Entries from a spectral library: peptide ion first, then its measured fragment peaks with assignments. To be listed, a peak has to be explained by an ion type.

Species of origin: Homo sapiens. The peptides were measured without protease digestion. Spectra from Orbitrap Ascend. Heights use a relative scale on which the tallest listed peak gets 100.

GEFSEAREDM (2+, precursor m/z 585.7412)
mz:120.081 int:49 [immonium F], mz:159.077 int:23 [a2], mz:187.072 int:14 [b2], mz:621.266 int:33 [y5], mz:750.310 int:42 [y6]
mz:837.342 int:100 [y7], mz:984.409 int:80 [y8], mz:1021.425 int:18 [b9]
ID confidence: near certain, 99%

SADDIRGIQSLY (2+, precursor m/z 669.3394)
mz:131.082 int:14 [a2], mz:136.076 int:15 [immonium Y], mz:159.077 int:6 [b2], mz:173.129 int:16 [internal-SL-CO], mz:182.081 int:22 [y1]
mz:201.123 int:7 [internal-SL], mz:274.104 int:3 [b3], mz:295.165 int:9 [y2], mz:389.130 int:6 [b4], mz:469.738 int:5 [b9-H2O^2+]
mz:658.318 int:7 [b6], mz:715.339 int:5 [b7], mz:800.426 int:10 [a8], mz:828.422 int:37 [b8], mz:836.463 int:9 [y7]
mz:928.490 int:5 [a9], mz:949.550 int:4 [y8], mz:956.482 int:65 [b9], mz:1015.519 int:7 [a10], mz:1025.502 int:81 [b10-H2O]
mz:1043.513 int:100 [b10], mz:1064.574 int:4 [y9], mz:1128.602 int:29 [a11], mz:1156.598 int:36 [b11], mz:1179.606 int:16 [y10]
ID confidence: near certain, 99%

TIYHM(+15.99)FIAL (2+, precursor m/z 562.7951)
mz:110.071 int:13 [immonium H], mz:120.081 int:75 [immonium F], mz:132.102 int:45 [y1], mz:136.076 int:90 [immonium Y], mz:187.144 int:100 [a2]
mz:203.139 int:39 [y2], mz:215.139 int:39 [b2], mz:662.297 int:27 [b5], mz:745.368 int:24 [b6-CH4SO], mz:809.367 int:86 [b6]
mz:894.458 int:66 [a7], mz:922.450 int:45 [b7], mz:993.486 int:74 [b8]
ID confidence: near certain, 99%

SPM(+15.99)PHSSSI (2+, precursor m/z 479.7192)
mz:110.071 int:21 [immonium H], mz:132.102 int:20 [y1], mz:157.097 int:30 [a2], mz:201.124 int:15 [y2-H2O], mz:219.134 int:48 [y2]
mz:235.120 int:16 [internal-PH], mz:427.198 int:15 [y8-H2O^2+], mz:530.258 int:19 [y5], mz:627.310 int:64 [y6], mz:635.261 int:17 [b6-H2O]
mz:653.271 int:13 [b6], mz:722.297 int:53 [b7-H2O], mz:740.304 int:16 [b7], mz:774.346 int:20 [y7], mz:807.397 int:19 [y8-CH4SO]
mz:809.328 int:39 [b8-H2O], mz:827.337 int:18 [b8], mz:871.398 int:100 [y8]
ID confidence: near certain, 99%